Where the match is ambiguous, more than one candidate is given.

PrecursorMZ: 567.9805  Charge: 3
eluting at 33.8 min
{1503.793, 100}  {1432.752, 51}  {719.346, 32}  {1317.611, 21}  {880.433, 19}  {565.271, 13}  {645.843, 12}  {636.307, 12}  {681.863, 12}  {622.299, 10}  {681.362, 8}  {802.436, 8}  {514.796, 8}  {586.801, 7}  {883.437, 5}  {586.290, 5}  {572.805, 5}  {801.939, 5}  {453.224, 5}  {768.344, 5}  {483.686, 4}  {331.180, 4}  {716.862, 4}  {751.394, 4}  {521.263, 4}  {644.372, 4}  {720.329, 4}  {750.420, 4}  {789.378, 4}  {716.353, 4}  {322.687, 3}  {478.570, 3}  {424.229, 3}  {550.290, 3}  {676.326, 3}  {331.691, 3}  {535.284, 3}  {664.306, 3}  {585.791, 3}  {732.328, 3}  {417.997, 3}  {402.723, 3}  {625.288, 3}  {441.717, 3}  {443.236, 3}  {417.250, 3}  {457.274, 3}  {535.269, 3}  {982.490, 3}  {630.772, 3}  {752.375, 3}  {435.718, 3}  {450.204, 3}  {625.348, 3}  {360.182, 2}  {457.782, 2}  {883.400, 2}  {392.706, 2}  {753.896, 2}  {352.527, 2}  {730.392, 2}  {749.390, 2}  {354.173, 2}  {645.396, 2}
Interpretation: VVAAAFDDRLPATVTR
Assignment confidence: firm, 99%
Modifications: none
Protein: Coproporphyrinogen-III oxidase (hemN, A0A0H3C9G8)
Location: 434-449
Measured neutral mass: 1700.920 Da
Stretches of unproven order: F6-D7, R9-L10, P11-R16
Peak annotations: 644.372 -> y6, 322.687 -> y6^2+, 514.796 -> y9^2+ +DRL, 645.843 -> y11^2+ +FD, 681.362 -> y12^2+ +A, 1432.752 -> y13 +A, 1503.793 -> y14 +A, 801.939 -> y15^2+ +V, 789.378 -> b8, 681.863 -> y12^2+ isotope, 802.436 -> y15^2+ isotope
Looks chimeric with: LENAHAIMVPGGFGER/3 at m/z 566.62, with 565.271 -> b5, 636.307 -> b6, 719.346 -> y7, 749.390 -> b7, 880.433 -> b8

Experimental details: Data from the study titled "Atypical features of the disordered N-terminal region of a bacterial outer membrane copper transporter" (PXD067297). The sample derives from Caulobacter vibrioides NA1000. The sample: strain: NA1000; medium: PYE. Enzymatic digestion was performed using trypsin. The spectra were recorded on timsTOF Pro.